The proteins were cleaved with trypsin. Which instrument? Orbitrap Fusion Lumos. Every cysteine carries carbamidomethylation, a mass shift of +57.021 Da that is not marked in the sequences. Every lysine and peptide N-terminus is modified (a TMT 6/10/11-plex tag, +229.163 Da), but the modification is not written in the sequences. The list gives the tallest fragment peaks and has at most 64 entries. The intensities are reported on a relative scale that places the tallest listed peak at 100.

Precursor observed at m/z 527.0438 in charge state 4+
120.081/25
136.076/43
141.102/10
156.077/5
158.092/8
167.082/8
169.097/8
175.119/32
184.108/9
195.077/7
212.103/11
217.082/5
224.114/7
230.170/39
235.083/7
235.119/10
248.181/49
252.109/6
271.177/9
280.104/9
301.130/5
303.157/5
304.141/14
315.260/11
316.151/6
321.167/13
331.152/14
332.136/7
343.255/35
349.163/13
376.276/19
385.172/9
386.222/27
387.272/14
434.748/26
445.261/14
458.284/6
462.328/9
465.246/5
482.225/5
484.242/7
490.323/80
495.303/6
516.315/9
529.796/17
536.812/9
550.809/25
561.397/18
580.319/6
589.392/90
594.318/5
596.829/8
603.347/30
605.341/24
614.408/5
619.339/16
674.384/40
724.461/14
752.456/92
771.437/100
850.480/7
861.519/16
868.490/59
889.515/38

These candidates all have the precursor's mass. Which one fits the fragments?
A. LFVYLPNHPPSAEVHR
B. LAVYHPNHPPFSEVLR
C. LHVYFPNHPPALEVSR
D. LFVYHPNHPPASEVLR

Pick D, LFVYHPNHPPASEVLR. Tally of matched b and y ions: 5 for A, 5 for B, 12 for C and 17 for D.

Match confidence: 99%
Peaks accounted for:
120.081 → immonium F
136.076 → immonium Y
141.102 → PA-CO internal
158.092 → y1-NH3
169.097 → PA internal
175.119 → y1
184.108 → PN-CO internal
212.103 → PN internal
217.082 → SE internal
224.114 → NH-CO internal
230.170 → tag ion
235.119 → HP internal
252.109 → NH internal
271.177 → y2-NH3
301.130 → YH internal
315.260 → a1
316.151 → SEV internal
343.255 → b1
349.163 → HPN internal
385.172 → PASE internal
386.222 → y7²⁺
387.272 → y3
434.748 → y8²⁺
445.261 → b5²⁺
462.328 → a2
482.225 → PPASE internal
484.242 → PASEV internal
490.323 → b2
516.315 → y4
550.809 → b7²⁺
561.397 → a3
589.392 → b3
603.347 → y5
619.339 → b8²⁺
674.384 → y6
724.461 → a4
752.456 → b4
771.437 → y7
850.480 → y8-H2O
861.519 → a5
868.490 → y8
889.515 → b5